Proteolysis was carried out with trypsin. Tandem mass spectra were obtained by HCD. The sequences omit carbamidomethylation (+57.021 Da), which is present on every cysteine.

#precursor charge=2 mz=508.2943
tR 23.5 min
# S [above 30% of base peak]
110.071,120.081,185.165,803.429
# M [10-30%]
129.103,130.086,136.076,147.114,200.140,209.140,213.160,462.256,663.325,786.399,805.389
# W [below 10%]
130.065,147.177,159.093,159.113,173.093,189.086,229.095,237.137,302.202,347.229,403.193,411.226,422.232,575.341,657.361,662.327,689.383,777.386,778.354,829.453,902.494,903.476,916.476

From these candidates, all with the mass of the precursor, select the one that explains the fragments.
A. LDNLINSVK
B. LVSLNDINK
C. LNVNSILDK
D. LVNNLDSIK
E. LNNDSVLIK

D (LVNNLDSIK).

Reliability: high, 99%
Peak labels: y1-H2O at 129.103, y1-NH3 at 130.086, y1 at 147.114, a2 at 185.165, b2 at 213.160, int(NN) at 229.095, y3 at 347.229, y4 at 462.256, y5 at 575.341, y6 at 689.383, y7-NH3 at 786.399, y7 at 803.429, y8 at 902.494
Likely co-fragmented peptide: VSTAFVYTK/2 at m/z 508.28, with y3 at 411.226, y5 at 657.361, y7 at 829.453, y8 at 916.476